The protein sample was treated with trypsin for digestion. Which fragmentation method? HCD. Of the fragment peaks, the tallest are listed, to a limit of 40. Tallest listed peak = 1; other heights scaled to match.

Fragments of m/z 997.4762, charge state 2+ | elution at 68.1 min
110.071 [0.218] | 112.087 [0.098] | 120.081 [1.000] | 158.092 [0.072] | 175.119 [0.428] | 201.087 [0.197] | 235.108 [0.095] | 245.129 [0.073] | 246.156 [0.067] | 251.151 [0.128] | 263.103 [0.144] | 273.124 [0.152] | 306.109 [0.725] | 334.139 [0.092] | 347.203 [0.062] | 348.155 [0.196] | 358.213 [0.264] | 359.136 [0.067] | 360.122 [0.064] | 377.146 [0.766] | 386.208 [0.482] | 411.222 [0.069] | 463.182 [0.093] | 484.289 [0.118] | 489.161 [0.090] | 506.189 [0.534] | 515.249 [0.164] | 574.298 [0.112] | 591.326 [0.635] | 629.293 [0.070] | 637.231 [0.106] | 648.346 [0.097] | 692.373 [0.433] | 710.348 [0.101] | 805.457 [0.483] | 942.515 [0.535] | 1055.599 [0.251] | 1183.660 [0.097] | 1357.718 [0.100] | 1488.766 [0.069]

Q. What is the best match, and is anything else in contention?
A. (carb)-DFAEMSSQLHLTPFTAR (high)

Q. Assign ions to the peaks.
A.
175.12 → y1
246.16 → y2
347.20 → y3
591.33 → y5
692.37 → y6
805.46 → y7
942.52 → y8
1055.60 → y9
1183.66 → y10
1357.72 → y12
1488.77 → y13
306.11 → b2
377.15 → b3
506.19 → b4
637.23 → b5
158.09 → y1-NH3
574.30 → y5-NH3
359.14 → b3-H2O
201.09 → int(AE)
245.13 → int(PF)
251.15 → int(LH)
348.16 → int(FAE)
110.07 → imm. H
112.09 → imm. R-NH3
120.08 → imm. F

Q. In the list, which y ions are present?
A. y1, y2, y3, y5, y6, y7, y8, y9, y10, y12 and y13.

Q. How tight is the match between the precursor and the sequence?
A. Compared with the calculated m/z (997.4755), the error amounts to +0.7 ppm.